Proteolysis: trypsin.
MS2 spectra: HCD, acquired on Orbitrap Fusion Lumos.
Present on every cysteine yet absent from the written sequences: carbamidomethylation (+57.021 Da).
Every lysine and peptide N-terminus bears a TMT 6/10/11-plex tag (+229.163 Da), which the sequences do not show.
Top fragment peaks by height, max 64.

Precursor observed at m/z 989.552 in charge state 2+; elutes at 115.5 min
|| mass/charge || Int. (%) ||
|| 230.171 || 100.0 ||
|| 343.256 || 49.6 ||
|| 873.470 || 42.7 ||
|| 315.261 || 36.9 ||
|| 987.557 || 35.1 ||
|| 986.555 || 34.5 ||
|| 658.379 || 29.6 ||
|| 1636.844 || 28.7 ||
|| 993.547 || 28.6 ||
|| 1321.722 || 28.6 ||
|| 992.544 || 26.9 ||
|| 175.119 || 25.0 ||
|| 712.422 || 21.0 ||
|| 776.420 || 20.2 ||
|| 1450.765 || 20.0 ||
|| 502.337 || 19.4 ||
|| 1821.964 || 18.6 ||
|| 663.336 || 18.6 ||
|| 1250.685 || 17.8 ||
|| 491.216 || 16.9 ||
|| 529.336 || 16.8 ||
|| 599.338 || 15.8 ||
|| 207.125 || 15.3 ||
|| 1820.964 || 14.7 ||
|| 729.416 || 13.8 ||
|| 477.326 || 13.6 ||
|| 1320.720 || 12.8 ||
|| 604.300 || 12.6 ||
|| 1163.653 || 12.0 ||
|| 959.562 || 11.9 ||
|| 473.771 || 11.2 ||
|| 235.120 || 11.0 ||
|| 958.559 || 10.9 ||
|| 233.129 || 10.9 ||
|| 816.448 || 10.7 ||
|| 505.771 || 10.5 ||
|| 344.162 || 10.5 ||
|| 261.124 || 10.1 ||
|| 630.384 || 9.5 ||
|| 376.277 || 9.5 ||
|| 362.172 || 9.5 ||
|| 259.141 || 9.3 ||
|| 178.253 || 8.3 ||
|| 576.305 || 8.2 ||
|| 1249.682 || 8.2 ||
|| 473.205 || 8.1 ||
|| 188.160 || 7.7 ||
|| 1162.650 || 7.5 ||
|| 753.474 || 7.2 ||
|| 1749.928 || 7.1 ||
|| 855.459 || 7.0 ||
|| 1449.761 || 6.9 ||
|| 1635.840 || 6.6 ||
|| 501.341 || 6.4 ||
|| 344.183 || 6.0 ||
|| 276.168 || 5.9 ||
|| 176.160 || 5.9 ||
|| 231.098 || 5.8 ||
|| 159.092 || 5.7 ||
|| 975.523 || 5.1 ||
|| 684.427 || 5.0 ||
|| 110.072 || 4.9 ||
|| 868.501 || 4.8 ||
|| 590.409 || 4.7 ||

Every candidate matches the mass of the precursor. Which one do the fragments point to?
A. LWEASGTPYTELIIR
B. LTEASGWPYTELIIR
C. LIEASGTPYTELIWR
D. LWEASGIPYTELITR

The answer is D, LWEASGIPYTELITR.

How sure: 99%
Identified fragments:
* 230.171 = tag ion
* 343.256 = b1
* 873.470 = b6
* 315.261 = a1
* 987.557 = b7 isotope
* 986.555 = b7
* 658.379 = b3
* 993.547 = y8 isotope
* 992.544 = y8
* 175.119 = y1
* 502.337 = y4
* 491.216 = internal-PYTE
* 529.336 = b2
* 729.416 = b4
* 1320.720 = y12
* 604.300 = internal-PYTEL
* 959.562 = a7 isotope
* 958.559 = a7
* 816.448 = b5
* 344.162 = internal-PYT-H2O
* 630.384 = a3
* 362.172 = internal-PYT
* 259.141 = y2-NH3
* 1249.682 = y11
* 1162.650 = y10
* 855.459 = b6-H2O
* 1449.761 = y13
* 1635.840 = y14
* 501.341 = a2
* 344.183 = internal-TEL
* 276.168 = y2
* 159.092 = imm. W
* 975.523 = y8-NH3